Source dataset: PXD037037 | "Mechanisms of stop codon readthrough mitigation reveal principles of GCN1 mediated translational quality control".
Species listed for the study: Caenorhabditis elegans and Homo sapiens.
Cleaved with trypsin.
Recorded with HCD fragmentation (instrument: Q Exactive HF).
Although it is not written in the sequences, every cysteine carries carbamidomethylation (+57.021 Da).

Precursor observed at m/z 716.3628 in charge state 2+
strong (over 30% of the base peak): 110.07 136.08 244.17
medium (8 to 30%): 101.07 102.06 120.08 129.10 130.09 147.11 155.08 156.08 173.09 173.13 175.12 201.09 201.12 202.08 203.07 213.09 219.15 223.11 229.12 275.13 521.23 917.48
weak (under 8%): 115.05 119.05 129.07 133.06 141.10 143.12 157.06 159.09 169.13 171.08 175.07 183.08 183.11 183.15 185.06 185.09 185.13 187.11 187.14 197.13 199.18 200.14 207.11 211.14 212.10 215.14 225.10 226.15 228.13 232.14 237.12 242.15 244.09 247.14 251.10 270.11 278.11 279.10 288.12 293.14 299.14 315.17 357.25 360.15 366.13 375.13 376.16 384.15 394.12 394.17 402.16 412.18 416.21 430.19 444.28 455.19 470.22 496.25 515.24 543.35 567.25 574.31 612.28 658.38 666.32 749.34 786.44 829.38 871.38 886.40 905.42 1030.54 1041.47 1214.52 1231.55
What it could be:
1. AESNIMQDVSLPK (prob. 99%)
Monoisotopic mass: 1430.7075 Da
Precursor mass error: +2.5 ppm
Protein match: Protein FAM91A1 (CELE_F33H2.2, O62219)
Location: 688-700
Neutral mass: 1430.711 Da
Residues the ladder does not order: A1-E2
Annotation:
244.17 → y(2)
201.09 → b(2)
173.09 → a(2)
917.48 → y(8)
147.11 → y(1)
129.10 → y(1)-H2O
130.09 → y(1)-NH3
101.07 → immonium Q
102.06 → immonium E
430.19 → internal QDVS
226.15 → y(2)-H2O
786.44 → y(7)
183.08 → b(2)-H2O
384.15 → b(4)-H2O
315.17 → internal SNI
357.25 → y(3)
444.28 → y(4)
402.16 → b(4)
375.13 → internal MQD
270.11 → b(3)-H2O
658.38 → y(6)
288.12 → b(3)
543.35 → y(5)
515.24 → b(5)